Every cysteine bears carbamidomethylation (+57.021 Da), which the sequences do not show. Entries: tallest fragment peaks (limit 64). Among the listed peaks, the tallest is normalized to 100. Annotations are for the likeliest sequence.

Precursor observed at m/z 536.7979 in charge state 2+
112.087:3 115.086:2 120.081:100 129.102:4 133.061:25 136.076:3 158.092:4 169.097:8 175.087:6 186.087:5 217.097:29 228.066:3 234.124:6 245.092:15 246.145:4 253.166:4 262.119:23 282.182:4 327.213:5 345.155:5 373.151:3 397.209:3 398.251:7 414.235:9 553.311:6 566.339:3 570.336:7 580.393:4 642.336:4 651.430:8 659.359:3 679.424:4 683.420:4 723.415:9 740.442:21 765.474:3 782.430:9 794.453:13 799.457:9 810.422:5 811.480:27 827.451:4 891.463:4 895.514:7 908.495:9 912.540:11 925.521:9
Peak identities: 133.06 (y(1)); 246.15 (y(2)); 414.24 (y(4)); 570.34 (y(5)); 683.42 (y(6)); 740.44 (y(7)); 811.48 (y(8)); 925.52 (y(9)); 262.12 (b(2)); 659.36 (b(6)); 827.45 (b(8)); 397.21 (y(4)-NH3); 553.31 (y(5)-NH3); 723.42 (y(7)-NH3); 794.45 (y(8)-NH3); 908.50 (y(9)-NH3); 245.09 (b(2)-NH3); 373.15 (b(4)-NH3); 642.34 (b(6)-NH3); 810.42 (b(8)-NH3); 234.12 (a(2)); 799.46 (a(8)); 158.09 (internal NA-CO); 169.10 (internal PA); 186.09 (internal NA); 282.18 (internal PAI); 327.21 (internal GIR); 398.25 (internal AGIR); 112.09 (immonium R-NH3); 120.08 (immonium F)
Leading candidate: FNAGIRPAIN
Certainty: very strong, 99%
Mods: none | Monoisotopic mass: 1071.5825 Da | Mass error: -1.2 ppm | Intensity explained: 77%

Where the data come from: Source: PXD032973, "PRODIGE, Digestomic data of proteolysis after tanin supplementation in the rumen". Sample from Medicago x varia. Protease digestion: not performed.